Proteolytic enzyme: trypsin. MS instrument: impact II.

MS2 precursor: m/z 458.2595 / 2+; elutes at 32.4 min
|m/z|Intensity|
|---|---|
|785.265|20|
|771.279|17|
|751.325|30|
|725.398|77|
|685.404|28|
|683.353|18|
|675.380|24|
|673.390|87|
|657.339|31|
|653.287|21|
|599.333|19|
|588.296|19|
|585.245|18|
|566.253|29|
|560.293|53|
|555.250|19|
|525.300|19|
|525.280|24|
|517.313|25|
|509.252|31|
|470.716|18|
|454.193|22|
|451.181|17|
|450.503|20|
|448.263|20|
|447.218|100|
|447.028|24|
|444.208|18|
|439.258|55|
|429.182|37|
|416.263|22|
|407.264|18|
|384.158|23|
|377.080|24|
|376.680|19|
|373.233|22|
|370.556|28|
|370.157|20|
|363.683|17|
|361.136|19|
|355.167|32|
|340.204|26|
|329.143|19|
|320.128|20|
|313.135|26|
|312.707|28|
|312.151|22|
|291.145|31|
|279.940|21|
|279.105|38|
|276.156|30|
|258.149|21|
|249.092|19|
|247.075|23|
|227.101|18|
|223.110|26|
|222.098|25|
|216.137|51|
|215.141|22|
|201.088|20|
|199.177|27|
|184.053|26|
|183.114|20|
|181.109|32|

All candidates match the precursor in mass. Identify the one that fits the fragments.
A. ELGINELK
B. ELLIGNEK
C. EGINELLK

B, that is, ELLIGNEK. Counting the matched b and y ions gives 1 for A, 4 for B and 0 for C.

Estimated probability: 0.95
What each peak is: y4 = 447.22; y6 = 673.39; y5 = 560.29; y2 = 276.16; a2 = 215.14; y2-H2O = 258.15